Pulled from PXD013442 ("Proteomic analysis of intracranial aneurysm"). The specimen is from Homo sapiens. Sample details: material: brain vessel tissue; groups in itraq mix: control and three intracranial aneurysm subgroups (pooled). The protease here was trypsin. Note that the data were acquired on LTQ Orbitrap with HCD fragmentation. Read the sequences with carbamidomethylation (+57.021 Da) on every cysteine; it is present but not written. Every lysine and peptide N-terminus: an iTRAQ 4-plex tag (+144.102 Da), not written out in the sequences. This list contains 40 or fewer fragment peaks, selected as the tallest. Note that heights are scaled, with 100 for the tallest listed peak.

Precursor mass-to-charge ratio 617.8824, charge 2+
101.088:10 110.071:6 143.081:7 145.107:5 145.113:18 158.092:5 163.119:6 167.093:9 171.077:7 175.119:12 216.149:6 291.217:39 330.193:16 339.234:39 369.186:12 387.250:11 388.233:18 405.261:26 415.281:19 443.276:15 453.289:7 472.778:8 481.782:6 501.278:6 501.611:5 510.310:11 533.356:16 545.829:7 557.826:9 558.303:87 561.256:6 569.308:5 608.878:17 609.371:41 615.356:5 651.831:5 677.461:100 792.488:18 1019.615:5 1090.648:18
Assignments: 291.217 -> y1 +K | 405.261 -> y2 +N | 677.461 -> y3 +K | 792.488 -> y4 +D | 453.289 -> y5(2+) +L | 1019.615 -> y6 +N | 510.310 -> y6(2+) | 216.149 -> b1 +A | 330.193 -> b2 +N | 443.276 -> b3 +L | 558.303 -> b4 +D | 472.778 -> b6(2+) +KN | 387.250 -> y2-H2O | 388.233 -> y2-NH3 | 415.281 -> a3 | 608.878 -> precursor-H2O(2+) | 609.371 -> precursor-NH3(2+)
Ranking: {"ANLDKNK": "very likely, 90%"}
PTMs: only the fixed ones | Molecular formula: C45[13C]9H95N14[15N]3O15 | Calculated monoisotopic mass: 1233.7407 Da | Intensity explained: 66% | Bond coverage: 6 of 6 | Protein match: Myosin-11 (MYH11, P35749)